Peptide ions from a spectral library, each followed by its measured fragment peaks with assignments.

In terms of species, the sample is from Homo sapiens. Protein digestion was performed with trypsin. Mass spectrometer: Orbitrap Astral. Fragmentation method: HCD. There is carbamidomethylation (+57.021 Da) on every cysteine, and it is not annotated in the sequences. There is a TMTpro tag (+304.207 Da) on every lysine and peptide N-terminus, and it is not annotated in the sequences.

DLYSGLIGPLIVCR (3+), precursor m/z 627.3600
136.075:0.343 (Imm-Y),
155.081:0.169 (int GP),
158.092:0.054 (y1-NH3),
175.119:0.151 (y1),
183.149:0.143 (int PL-CO),
199.181:0.052,
211.144:0.166 (int PL),
233.091:0.051,
240.170:0.109,
268.164:0.257 (int IGP),
295.193:0.055,
305.213:0.061 (cleaved tag),
318.123:0.087 (y2-NH3),
335.153:0.079,
340.162:0.046,
348.698:0.073,
364.702:0.051,
379.220:0.126 (y6 2+),
383.206:0.321,
411.716:0.143,
417.190:0.046 (y3-NH3),
420.241:0.346 (b1),
434.216:0.200 (y3),
435.227:0.049,
440.583:0.062,
451.317:0.062,
533.325:0.458 (b2),
533.814:0.043,
547.299:0.158 (y4),
609.829:0.047,
621.366:0.059,
621.687:0.045 (precursor-NH3 3+),
629.639:0.063,
660.384:0.166 (y5),
668.391:0.072 (a3),
689.065:0.046,
696.386:0.396 (b3),
744.190:0.077,
757.435:0.752 (y6),
765.404:0.054 (b4-H2O),
767.095:0.045,
778.941:0.092,
783.417:0.108 (b4),
783.968:0.078,
807.988:0.042,
814.456:1.000 (y7),
822.432:0.074 (b5-H2O),
823.436:0.081,
839.454:0.049,
840.439:0.786 (b5),
843.389:0.071,
849.793:0.055,
875.497:0.058,
925.535:0.104,
927.544:0.214 (y8),
936.991:0.084,
941.047:0.130,
953.522:0.480 (b6),
973.455:0.076,
976.522:0.047,
981.348:0.095,
1066.616:0.095 (b7),
1089.693:0.047,
1111.559:0.045
Assignment confidence: confident, 99%